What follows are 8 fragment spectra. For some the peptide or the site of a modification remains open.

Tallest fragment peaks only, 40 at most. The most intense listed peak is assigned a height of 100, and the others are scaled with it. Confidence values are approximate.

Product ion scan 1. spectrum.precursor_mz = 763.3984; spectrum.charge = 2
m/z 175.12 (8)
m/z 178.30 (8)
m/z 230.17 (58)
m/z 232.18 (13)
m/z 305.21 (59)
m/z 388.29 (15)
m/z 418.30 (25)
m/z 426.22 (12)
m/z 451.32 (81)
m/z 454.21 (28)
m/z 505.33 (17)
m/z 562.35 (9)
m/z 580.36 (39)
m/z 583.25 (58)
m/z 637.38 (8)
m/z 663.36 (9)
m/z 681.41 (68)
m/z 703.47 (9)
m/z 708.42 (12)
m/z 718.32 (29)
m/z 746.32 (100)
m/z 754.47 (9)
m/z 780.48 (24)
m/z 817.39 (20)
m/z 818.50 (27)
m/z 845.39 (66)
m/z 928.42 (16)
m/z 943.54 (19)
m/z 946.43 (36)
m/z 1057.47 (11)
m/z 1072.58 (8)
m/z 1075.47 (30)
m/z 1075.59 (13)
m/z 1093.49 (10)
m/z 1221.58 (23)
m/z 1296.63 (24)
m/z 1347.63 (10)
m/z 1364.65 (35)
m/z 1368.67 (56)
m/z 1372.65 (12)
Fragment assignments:
746.32 → b3
451.32 → y1
681.41 → y3
845.39 → b4
305.21 → whole tag
583.25 → b2
580.36 → y2
946.43 → b5
1075.47 → b6
718.32 → a3
454.21 → b1
780.48 → y4
817.39 → a4
943.54 → y5
928.42 → b5-H2O
426.22 → a1
1057.47 → b6-H2O
562.35 → y2-H2O
1072.58 → y6
Putative peptide: [+304.2071]-C[+45.9877]Q[+0.9840]YVTEK[+304.2071]
Confidence in the match: good, 90%

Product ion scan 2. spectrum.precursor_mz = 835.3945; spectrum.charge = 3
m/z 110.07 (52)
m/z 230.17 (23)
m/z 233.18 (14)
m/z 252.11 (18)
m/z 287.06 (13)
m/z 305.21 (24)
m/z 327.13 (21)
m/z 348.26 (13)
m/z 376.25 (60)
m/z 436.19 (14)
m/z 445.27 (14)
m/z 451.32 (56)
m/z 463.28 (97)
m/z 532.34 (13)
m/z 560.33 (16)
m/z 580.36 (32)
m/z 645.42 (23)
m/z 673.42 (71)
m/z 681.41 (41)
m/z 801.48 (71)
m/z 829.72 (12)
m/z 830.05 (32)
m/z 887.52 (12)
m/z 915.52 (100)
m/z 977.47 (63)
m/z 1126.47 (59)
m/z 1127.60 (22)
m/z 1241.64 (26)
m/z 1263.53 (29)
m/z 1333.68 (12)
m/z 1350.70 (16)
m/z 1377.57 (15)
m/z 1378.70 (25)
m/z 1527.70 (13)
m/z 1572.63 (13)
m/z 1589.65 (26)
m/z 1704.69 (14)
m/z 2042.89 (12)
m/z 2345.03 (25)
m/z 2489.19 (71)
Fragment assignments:
915.52 → b6
463.28 → b2
673.42 → b4
801.48 → b5
977.47 → y5
376.25 → b1
1126.47 → y6
451.32 → y1
110.07 → H immonium
681.41 → y3
830.05 → parent-NH3^3+ M+1
580.36 → y2
1263.53 → y7
1589.65 → y10
1241.64 → b9
1378.70 → b10
305.21 → whole tag
645.42 → a4
1127.60 → b8
327.13 → internal-NPD
252.11 → internal-NH
1350.70 → a10
560.33 → b3
1377.57 → y8
445.27 → b2-H2O
1527.70 → b11
532.34 → a3
287.06 → internal-HC[+45.9877]
348.26 → a1
1572.63 → y10-NH3
829.72 → parent-NH3^3+
887.52 → a6
Putative peptide: [+304.2071]-ASPLQNPDNHC[+45.9877]FC[+45.9877]TEK[+304.2071]
Confidence in the match: good, 90%

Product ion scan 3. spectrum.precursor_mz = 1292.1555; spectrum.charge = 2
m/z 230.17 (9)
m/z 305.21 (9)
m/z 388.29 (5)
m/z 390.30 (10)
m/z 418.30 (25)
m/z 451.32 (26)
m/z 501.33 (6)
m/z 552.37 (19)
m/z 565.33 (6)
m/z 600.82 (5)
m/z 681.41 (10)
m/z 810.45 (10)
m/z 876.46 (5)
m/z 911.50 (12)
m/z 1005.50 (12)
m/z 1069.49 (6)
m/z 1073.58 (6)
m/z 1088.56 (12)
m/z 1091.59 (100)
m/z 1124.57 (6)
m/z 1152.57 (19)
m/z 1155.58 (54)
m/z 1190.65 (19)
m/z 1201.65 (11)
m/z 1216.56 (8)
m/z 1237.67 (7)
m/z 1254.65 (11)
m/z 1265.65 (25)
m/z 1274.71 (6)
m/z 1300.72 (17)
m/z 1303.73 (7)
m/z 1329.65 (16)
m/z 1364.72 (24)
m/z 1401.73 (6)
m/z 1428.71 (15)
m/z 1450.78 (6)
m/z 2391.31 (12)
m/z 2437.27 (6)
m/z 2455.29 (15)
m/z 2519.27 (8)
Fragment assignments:
1091.59 → y7-CH4SO
1155.58 → y7
451.32 → y1
418.30 → b1
552.37 → y2
1190.65 → y8-CH4SO
1329.65 → b8
1428.71 → b9
911.50 → y5
1254.65 → y8
390.30 → a1
810.45 → y4
681.41 → y3
305.21 → whole tag
1216.56 → b7
1069.49 → b6
Putative peptide: [+304.2071]-LMM[+31.9898]NNEFIVPM[+15.9949]TEETK[+304.2071]
Confidence in the match: tentative, 45%
Other possibilities: [+304.2071]-LM[+31.9898]MNNEFIVPM[+15.9949]TEETK[+304.2071] - speculative, 30%; [+304.2071]-LM[+31.9898]MNNEFIVP[+15.9949]MTEETK[+304.2071] - speculative, 15%
The site of the modification is ambiguous.

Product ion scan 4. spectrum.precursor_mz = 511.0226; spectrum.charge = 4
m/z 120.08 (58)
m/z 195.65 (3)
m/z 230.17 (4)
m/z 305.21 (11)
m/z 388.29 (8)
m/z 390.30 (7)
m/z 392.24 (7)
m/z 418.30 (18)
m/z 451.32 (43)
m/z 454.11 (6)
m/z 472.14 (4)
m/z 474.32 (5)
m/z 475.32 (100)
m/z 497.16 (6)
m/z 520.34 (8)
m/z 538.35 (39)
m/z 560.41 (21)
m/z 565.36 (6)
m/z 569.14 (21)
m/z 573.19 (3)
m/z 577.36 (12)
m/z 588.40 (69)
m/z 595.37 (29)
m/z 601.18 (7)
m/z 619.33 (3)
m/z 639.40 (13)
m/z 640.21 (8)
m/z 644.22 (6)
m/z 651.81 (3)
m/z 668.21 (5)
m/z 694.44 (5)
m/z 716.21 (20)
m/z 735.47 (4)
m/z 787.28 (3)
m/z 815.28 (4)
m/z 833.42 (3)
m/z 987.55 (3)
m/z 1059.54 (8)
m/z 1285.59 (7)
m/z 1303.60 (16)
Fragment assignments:
475.32 → b2
588.40 → b3
120.08 → F immonium
451.32 → y1
538.35 → y2
560.41 → a3
418.30 → b1
1303.60 → b9
639.40 → y3
305.21 → whole tag
1059.54 → b7
520.34 → y2-H2O
1285.59 → b9-H2O
390.30 → a1
454.11 → internal-GQD[+23.9581]E
735.47 → b4
472.14 → internal-FGQD[+23.9581]
Putative peptide: [+304.2071]-IGIFGQDEDVTSK[+304.2071], carrying an aluminium ion in place of three protons (+23.958 Da) at an undetermined site
Confidence in the match: good, 90%

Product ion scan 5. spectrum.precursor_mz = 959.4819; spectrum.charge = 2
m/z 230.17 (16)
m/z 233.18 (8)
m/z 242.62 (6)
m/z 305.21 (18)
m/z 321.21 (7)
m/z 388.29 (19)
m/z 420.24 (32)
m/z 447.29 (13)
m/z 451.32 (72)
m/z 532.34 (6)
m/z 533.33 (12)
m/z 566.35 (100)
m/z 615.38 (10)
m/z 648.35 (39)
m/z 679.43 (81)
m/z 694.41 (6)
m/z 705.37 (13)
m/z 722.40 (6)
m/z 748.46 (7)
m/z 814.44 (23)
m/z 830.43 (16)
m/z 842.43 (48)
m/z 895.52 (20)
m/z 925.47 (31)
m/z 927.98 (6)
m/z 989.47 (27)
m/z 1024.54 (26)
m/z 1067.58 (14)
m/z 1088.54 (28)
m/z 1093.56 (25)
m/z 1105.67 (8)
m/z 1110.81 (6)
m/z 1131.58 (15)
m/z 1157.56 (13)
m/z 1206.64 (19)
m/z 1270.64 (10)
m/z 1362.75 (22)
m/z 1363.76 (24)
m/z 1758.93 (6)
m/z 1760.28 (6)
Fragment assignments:
566.35 → y2
679.43 → y3
451.32 → y1
842.43 → b5
648.35 → b3
420.24 → b1
925.47 → b6-CH4SO
1088.54 → b7
989.47 → b6
1024.54 → b7-CH4SO
814.44 → a5
305.21 → whole tag
705.37 → b4
533.33 → b2
Putative peptide: [+304.2071]-DIDGHM[+15.9949]VC[+45.9877]LDK[+304.2071] isolated at M+2
Confidence in the match: good, 90%

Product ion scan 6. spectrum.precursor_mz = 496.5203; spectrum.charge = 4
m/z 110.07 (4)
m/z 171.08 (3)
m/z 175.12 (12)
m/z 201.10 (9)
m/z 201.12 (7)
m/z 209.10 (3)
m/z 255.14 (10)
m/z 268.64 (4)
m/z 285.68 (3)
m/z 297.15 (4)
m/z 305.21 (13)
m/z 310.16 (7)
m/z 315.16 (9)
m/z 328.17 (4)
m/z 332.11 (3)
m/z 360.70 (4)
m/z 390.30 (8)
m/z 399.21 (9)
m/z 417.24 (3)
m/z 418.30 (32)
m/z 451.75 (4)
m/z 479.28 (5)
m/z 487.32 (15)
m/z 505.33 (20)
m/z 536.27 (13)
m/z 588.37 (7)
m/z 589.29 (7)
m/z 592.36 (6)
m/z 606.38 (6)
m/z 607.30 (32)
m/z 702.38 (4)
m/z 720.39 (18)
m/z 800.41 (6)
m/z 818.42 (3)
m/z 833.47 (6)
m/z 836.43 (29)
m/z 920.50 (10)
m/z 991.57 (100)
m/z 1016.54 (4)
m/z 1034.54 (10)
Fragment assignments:
418.30 → b1
607.30 → y5
836.43 → b5
505.33 → b2
720.39 → y6
487.32 → b2-H2O
305.21 → whole tag
536.27 → y4
175.12 → y1
1034.54 → y9
920.50 → y8
399.21 → y3
315.16 → internal-LNS
390.30 → a1
201.12 → internal-SL
310.16 → y2-H2O
588.37 → b3-H2O
833.47 → y7
606.38 → b3
360.70 → y6^2+
268.64 → y4^2+
328.17 → y2
110.07 → H immonium
451.75 → y8-H2O^2+
1016.54 → y9-H2O
297.15 → internal-LNS-H2O
417.24 → y7^2+
818.42 → b5-H2O
332.11 → internal-TDD
209.10 → internal-AH
Putative peptide: [+304.2071]-LSTDDLNSLIAHAH[+15.9949]R
Confidence in the match: good, 90%
Precursor mass error: +0.8 ppm

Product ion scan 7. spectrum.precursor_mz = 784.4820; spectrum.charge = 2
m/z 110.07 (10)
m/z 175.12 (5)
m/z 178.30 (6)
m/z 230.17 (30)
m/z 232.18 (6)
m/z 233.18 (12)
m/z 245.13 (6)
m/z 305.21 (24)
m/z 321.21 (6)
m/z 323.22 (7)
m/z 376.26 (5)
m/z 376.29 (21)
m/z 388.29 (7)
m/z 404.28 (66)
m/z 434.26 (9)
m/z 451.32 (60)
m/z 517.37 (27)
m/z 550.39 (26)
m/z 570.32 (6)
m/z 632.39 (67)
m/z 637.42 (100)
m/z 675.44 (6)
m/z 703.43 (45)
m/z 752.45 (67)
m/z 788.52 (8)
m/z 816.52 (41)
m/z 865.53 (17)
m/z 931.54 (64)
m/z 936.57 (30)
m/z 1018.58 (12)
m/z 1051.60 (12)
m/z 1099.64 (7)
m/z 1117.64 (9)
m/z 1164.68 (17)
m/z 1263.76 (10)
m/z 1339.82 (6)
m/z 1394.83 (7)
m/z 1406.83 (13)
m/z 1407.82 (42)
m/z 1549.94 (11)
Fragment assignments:
637.42 → y3
752.45 → y4
632.39 → b3
404.28 → b1
931.54 → b6
451.32 → y1
703.43 → b4
816.52 → b5
936.57 → y6
517.37 → b2
550.39 → y2
305.21 → whole tag
376.29 → a1
865.53 → y5
1164.68 → y8
1051.60 → y7
1018.58 → b7
1117.64 → b8
788.52 → a5
1099.64 → b8-H2O
675.44 → a4
Putative peptide: [+304.2071]-VLDALN[+0.9840]SVK[+304.2071]
Confidence in the match: firm, 99%
Precursor mass error: +1.0 ppm

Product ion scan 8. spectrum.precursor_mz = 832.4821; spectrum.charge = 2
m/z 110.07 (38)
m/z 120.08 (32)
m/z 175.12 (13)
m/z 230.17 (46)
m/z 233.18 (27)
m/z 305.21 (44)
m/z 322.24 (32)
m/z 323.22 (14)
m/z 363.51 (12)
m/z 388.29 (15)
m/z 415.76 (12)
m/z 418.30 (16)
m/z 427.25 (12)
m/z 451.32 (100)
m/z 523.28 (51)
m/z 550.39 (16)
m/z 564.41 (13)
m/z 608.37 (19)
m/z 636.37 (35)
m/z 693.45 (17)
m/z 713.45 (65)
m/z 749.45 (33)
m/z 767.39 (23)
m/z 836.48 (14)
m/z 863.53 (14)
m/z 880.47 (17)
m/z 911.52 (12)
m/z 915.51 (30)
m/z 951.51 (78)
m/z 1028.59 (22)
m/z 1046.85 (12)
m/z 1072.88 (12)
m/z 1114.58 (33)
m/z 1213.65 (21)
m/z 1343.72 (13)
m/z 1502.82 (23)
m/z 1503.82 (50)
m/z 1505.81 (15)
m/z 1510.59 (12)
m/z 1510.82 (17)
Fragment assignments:
451.32 → y1
951.51 → b5
713.45 → y3
523.28 → b1
305.21 → whole tag
636.37 → b2
749.45 → b3
1114.58 → b6
915.51 → y5
1028.59 → y6
1213.65 → b7
608.37 → a2
550.39 → y2
836.48 → b4
Putative peptide: [+304.2071]-W[+31.9898]LLSDYVK[+304.2071]
Confidence in the match: good, 90%
Precursor mass error: +1.1 ppm

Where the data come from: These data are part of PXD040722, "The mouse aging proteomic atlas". Sample origin: Mus musculus. Proteins were subjected to digestion with trypsin. These spectra were measured on Orbitrap Fusion Lumos.